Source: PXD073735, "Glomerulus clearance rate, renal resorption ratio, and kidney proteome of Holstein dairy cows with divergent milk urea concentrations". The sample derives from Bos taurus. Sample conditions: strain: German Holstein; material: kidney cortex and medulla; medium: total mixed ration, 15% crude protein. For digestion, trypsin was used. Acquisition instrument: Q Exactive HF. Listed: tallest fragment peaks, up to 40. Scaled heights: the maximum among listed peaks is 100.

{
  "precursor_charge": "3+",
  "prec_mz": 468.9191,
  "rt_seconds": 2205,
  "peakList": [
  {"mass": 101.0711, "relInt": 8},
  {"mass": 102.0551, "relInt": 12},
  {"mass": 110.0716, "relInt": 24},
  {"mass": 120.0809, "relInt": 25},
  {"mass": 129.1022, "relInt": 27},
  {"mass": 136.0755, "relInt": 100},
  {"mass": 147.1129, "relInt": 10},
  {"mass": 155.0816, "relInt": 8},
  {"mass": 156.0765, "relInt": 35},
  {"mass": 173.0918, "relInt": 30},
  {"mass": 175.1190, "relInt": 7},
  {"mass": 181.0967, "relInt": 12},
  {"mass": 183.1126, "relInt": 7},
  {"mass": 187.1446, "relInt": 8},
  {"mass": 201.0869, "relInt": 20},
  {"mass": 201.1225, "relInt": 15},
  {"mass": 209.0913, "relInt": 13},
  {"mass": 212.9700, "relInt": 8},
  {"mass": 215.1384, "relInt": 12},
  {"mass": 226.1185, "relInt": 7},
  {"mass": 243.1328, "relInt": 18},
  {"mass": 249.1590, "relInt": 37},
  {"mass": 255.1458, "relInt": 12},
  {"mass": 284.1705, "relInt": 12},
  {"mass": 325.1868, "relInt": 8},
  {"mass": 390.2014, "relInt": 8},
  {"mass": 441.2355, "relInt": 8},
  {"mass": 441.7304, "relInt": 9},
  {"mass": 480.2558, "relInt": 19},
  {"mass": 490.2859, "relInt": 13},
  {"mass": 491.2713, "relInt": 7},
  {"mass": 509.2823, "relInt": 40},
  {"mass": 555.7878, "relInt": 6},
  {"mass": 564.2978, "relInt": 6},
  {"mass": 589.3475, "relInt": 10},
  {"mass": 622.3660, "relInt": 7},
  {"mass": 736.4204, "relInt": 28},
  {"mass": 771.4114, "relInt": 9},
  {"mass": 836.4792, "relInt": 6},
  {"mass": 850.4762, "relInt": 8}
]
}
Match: EPNTIEVLPQHK (good, 90%)
Modified residues: none; Elemental formula: C62H101N17O20; Error: -3.8 ppm; Intensity explained: 27%; From protein: Acyl-CoA dehydrogenase family member 11 (ACAD11, Q0P5G8)
Matched peaks:
147.1129 y1
284.1705 y2
509.2823 y4
255.1458 y4 2+
622.3660 y5
850.4762 y7
129.1022 y1-H2O
491.2713 y4-H2O
209.0913 b2-H2O
102.0551 a1
101.0711 imm Q
110.0716 imm H